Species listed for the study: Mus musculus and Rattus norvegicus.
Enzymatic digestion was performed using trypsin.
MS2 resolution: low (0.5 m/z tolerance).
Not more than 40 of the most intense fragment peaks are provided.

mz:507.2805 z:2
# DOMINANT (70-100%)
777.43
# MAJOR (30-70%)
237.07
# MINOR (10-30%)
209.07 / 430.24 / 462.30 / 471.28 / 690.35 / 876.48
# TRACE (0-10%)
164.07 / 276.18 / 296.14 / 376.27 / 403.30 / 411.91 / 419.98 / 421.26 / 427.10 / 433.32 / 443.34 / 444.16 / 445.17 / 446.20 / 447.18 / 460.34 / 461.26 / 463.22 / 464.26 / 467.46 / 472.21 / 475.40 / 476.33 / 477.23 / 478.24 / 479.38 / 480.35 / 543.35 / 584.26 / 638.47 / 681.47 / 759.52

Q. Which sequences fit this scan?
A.
- HVSFLPASR, 99%

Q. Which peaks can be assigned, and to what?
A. 430.24 y4, 543.35 y5, 690.35 y6, 777.43 y7, 876.48 y8, 237.07 b2, 471.28 b4, 584.26 b5, 681.47 b6, 209.07 a2, 296.14 a3

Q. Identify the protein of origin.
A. Carbonic anhydrase-related protein 11 (Ca11, O70354, Mus musculus), residues 106 to 114 (not unique: other genes encoding it, 5).

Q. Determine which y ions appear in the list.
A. y4, y5, y6, y7 and y8.